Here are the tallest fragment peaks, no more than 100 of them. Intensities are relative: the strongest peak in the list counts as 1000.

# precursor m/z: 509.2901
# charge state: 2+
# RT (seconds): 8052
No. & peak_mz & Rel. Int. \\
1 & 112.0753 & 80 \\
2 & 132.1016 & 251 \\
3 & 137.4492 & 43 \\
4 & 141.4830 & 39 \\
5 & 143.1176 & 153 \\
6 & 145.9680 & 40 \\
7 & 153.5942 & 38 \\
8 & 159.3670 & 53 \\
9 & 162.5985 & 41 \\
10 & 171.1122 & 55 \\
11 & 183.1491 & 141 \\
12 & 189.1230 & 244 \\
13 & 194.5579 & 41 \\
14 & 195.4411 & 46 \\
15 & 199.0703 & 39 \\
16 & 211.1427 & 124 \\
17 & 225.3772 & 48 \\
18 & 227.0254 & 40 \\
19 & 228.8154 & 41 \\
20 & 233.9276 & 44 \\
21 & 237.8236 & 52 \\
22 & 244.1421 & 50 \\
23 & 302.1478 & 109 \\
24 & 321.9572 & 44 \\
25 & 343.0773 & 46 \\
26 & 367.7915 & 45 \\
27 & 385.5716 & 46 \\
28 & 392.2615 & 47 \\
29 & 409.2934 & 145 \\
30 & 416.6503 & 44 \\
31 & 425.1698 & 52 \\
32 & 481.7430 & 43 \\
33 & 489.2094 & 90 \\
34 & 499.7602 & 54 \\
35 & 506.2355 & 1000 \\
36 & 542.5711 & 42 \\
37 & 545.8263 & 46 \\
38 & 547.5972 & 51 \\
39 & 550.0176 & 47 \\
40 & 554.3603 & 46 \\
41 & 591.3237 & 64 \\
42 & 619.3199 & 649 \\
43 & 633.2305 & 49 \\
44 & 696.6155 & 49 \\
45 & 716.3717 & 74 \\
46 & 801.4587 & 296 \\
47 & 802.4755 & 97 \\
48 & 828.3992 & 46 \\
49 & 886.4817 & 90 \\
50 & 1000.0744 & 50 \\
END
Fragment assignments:
  132.1016 y1 +L
  189.1230 y2 +G
  244.1421 b2 +SR
  506.2355 b4 +FD
  619.3199 b5 +I
  716.3717 b6 +P
  886.4817 b8 +LG
  171.1122 y2-18
  489.2094 b4-17
  591.3237 a5
  183.1491 internal IP-28
  211.1427 internal IP
Best hit: SRFDIPLGL
Confidence: secure
Also possible: none
Formula: C47H76N12O13; Theoretical neutral mass: 1016.5655 Da; Mass error: +0.2 ppm; Explained intensity: 55%; Backbone bonds with an ion: 6 of 8; Protein match: Pre-mRNA cleavage complex 2 protein Pcf11 (PCF11, O94913); Location: 1103-1111; Observed mass: 1016.566 Da

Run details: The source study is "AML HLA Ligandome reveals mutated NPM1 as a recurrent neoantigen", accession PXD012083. Biological source: Homo sapiens. Peptides analyzed as is, no protease digest. Which fragmentation method? HCD.